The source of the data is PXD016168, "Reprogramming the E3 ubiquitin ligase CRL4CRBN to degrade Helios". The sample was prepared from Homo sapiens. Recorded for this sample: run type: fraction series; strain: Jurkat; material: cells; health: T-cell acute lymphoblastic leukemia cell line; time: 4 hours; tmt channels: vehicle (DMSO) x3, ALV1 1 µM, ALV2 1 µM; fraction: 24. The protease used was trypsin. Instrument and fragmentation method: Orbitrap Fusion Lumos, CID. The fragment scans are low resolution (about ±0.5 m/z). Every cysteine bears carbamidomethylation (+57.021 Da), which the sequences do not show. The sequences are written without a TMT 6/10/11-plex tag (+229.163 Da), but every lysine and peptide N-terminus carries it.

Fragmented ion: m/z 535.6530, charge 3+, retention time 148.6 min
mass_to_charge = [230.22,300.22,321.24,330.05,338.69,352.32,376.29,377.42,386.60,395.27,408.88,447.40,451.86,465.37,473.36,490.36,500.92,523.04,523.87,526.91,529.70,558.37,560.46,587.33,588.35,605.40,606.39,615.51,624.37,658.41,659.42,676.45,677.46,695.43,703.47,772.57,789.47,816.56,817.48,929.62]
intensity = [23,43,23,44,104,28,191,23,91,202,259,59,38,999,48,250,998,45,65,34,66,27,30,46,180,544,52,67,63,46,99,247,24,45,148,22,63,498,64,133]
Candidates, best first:
- ICSLILADNK [very strong, 99%]
Molecular formula: C65[13C]8H127N15[15N]2O20S
Precursor error: -0.1 ppm
Backbone bonds with an ion: 6 of 9
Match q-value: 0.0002
Source protein: Importin-4 (IPO4, Q8TEX9)
Protein's organism: Homo sapiens
Measured neutral mass: 1603.937 Da
Residues whose order the peaks leave open: I1-L4
Ion assignments:
  376.29 y1
  490.36 y2
  605.40 y3
  676.45 y4
  338.69 y4++
  789.47 y5
  395.27 y5++
  451.86 y6++
  703.47 b4
  816.56 b5
  408.88 b5++
  929.62 b6
  465.37 b6++
  500.92 b7++
  558.37 b8++
  615.51 b9++
  473.36 y2-NH3
  587.33 y3-H2O
  588.35 y3-NH3
  658.41 y4-H2O
  659.42 y4-NH3
  386.60 y5-H2O++ or y5-NH3++
  377.42 y1 isotope
  677.46 y4 isotope
  817.48 b5 isotope